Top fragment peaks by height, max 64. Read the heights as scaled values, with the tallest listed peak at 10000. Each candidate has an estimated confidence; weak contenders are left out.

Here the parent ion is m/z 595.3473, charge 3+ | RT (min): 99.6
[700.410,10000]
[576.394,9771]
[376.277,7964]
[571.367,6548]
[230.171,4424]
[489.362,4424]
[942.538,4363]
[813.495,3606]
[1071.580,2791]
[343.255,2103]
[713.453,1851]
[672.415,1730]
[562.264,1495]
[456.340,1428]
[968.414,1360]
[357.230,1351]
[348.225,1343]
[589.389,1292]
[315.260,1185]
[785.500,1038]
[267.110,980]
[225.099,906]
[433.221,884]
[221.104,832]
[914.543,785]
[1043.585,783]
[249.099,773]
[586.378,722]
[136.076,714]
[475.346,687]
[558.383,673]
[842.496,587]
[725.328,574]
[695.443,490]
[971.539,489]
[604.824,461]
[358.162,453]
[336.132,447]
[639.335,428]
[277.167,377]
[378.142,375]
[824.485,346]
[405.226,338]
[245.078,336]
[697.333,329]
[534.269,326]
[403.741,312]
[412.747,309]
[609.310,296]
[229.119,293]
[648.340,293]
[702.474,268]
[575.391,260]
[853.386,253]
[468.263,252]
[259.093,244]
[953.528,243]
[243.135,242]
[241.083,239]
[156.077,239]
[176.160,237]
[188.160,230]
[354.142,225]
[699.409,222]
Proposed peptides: {"[TMT6plex]-ILDEIEEHSIK[TMT6plex]": 0.99}
Mods: a TMT 6/10/11-plex tag on the N-terminus and a TMT 6/10/11-plex tag on K11
Calculated mass: 1783.0133 Da
Bonds covered: 10 of 10
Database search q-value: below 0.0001
Protein: Septin-2 (Septin2, P42208)
Residues: 199-209
Fragment matches:
HS internal: 225.099
LD internal: 229.119
tag ion: 230.171
EE-H2O internal: 241.083
EI internal: 243.135
DE internal: 245.078
EH-H2O internal: 249.099
EE internal: 259.093
EH internal: 267.110
a1: 315.260
EHS-H2O internal: 336.132
b1: 343.255
y4-H2O++: 348.225
EHS internal: 354.142
y4++: 357.230
LDE internal: 358.162
y1: 376.277
y8+++: 405.226
y5-H2O++: 412.747
b2: 456.340
y2: 489.362
y3-H2O: 558.383
b3: 571.367
y3: 576.394
b8++: 604.824
b9-H2O++: 639.335
b9++: 648.340
a4: 672.415
y4-H2O: 695.443
b4: 700.410
y4: 713.453
a5: 785.500
b5: 813.495
y5-H2O: 824.485
y5: 842.496
a6: 914.543
b6: 942.538
y6-H2O: 953.528
y6: 971.539
a7: 1043.585
b7: 1071.580

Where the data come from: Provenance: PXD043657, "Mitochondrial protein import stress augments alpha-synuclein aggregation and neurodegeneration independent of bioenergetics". The sample is from Mus musculus. Conditions of this sample: material: spinal cord, Triton X-100 insoluble fraction; extract: 0.5% Triton X-100 insoluble fraction. Proteins were proteolysed with trypsin. Mass spectrometer used: Orbitrap Fusion Lumos.